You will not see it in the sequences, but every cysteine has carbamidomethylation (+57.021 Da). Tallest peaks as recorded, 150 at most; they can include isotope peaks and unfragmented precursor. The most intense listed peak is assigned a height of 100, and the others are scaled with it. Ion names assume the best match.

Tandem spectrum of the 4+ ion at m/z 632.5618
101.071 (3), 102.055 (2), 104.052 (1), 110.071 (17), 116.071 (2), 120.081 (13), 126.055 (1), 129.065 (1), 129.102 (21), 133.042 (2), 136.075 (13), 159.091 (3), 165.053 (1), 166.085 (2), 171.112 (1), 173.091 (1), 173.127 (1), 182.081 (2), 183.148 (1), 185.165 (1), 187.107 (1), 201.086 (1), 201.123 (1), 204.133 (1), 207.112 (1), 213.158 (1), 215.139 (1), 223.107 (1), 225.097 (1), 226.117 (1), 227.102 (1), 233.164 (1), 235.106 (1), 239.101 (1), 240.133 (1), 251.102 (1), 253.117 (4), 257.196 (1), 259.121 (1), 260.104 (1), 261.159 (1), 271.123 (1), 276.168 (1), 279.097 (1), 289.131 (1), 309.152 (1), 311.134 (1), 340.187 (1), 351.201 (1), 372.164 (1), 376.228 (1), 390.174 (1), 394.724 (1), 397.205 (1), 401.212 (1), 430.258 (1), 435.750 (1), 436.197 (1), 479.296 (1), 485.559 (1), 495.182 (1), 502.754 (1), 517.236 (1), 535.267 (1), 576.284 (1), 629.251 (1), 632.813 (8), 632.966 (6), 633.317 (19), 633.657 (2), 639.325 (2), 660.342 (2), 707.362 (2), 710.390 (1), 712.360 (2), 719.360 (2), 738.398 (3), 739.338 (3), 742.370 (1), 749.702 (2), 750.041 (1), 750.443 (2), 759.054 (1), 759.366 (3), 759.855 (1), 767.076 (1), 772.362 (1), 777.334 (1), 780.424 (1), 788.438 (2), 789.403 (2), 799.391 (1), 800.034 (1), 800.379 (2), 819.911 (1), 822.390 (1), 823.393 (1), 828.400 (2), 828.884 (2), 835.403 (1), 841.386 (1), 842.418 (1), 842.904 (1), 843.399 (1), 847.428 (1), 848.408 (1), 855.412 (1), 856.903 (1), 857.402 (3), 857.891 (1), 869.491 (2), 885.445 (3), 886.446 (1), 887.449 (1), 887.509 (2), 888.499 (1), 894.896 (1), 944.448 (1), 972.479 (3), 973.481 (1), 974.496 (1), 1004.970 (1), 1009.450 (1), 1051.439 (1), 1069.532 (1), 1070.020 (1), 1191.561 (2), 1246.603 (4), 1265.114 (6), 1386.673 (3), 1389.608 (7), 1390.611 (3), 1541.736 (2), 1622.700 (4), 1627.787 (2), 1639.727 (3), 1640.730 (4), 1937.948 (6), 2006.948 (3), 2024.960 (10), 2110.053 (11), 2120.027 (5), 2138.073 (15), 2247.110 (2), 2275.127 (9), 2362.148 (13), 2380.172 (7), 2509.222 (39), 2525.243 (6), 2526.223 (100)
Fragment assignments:
y1: 166.09
y2: 253.12
y3: 390.17
y13(3+): 485.56
b2: 261.16
b6: 660.34
b7: 788.44
b7(2+): 394.72
b8: 887.51
b16(2+): 855.41
b18: 1937.95
b19: 2024.96
b20: 2138.07
b20(2+): 1069.53
b21: 2275.13
b21(3+): 759.05
b22: 2362.15
y2-H2O: 235.11
y3-H2O: 372.16
y7-H2O: 800.38
b8-H2O: 869.49
b8-NH3(2+): 435.75
b15-NH3(2+): 789.40
b19-H2O: 2006.95
b20-H2O: 2120.03
a2: 233.16
imm(E): 102.06
imm(H): 110.07
imm(F): 120.08
Top candidate: LFRGGEKVGEHNGGRDLDSLHSF [90%]
Chemical formula: C109H167N35O35
Calculated monoisotopic mass: 2526.2364 Da
Mass error: -7.2 ppm
Intensity explained: 24%
Cleavages seen: 11 of 22
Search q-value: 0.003
Protein: Thioredoxin domain-containing protein 5 (Txndc5, Q91W90)
Protein's organism: Mus musculus
Measured neutral mass: 2526.218 Da
Order taken from the database: L1-F2, R3-E6, G9-E10, H11-D16, L17-D18

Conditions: Biological source: Mus musculus. Recorded for this sample: extract: 80% acetonitrile supernatant, HLB solid phase extraction, reduced and alkylated peptides. No protease was used to prepare these peptides. Data acquired on Q Exactive.